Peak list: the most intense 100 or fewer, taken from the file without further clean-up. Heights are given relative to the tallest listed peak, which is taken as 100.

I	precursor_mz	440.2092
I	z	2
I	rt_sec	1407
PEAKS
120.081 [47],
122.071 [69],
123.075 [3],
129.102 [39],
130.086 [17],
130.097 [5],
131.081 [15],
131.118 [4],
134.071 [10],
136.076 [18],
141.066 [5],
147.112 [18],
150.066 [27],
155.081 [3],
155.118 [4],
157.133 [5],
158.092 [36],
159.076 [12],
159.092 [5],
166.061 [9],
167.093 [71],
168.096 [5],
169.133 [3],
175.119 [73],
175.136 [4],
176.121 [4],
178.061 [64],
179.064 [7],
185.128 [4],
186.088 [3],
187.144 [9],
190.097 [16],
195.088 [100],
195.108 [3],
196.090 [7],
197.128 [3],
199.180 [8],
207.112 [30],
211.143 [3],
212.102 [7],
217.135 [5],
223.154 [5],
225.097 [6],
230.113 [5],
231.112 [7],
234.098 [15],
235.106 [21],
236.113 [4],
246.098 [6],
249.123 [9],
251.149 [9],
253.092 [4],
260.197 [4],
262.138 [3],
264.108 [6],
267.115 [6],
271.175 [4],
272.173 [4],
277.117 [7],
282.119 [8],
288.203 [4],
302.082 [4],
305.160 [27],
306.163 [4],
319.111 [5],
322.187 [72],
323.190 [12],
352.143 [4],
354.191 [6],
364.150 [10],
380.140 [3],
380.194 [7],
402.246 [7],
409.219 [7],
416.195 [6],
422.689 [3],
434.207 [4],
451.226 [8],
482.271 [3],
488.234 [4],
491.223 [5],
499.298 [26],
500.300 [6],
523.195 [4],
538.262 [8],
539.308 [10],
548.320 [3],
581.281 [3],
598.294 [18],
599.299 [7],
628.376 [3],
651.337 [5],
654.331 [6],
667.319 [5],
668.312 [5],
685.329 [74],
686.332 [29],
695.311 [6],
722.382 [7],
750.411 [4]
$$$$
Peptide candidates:
#1 GHSFEFR, 0.99
PTMs: none
Error: +0.4 ppm
Matched intensity: 52%
Backbone bonds with an ion: 5 of 6
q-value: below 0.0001
Protein: Biotin carboxylase (PMI3559, B4EWF1)
Order not shown by the fragments: G1-H2
Matched peaks: Imm-F at 120.081 | y1-NH3 at 158.092 | a2 at 167.093 | a2 13C at 168.096 | y1 at 175.119 | y1 13C at 176.121 | b2 at 195.088 | b2 13C at 196.090 | SF-CO internal at 207.112 | HS internal at 225.097 | SF internal at 235.106 | FE-CO internal at 249.123 | b3-H2O at 264.108 | FE internal at 277.117 | b3 at 282.119 | y2-NH3 at 305.160 | y2-NH3 13C at 306.163 | y2 at 322.187 | y2 13C at 323.190 | SFE internal at 364.150 | y3-NH3 at 434.207 | y3 at 451.226 | y4 at 598.294 | y4 13C at 599.299 | y5-H2O at 667.319 | y5 at 685.329 | y5 13C at 686.332
Further peaks fit a co-eluting peptide: SAALEYAR, 2+, precursor 440.73. Ions: b2 at 159.076 | b3 at 230.113 | y3 at 409.219 | y4 at 538.262 | y6 at 722.382

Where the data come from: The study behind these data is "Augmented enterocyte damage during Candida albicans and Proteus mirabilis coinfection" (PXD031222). Species listed for the study: Candida albicans and Proteus mirabilis HI4320. Sample details: strain: HI4320; medium: KBM cell culture medium; treatment: none (unconditioned medium); time: 5 h. Peptides were generated by digestion with trypsin. The data come from Q Exactive HF.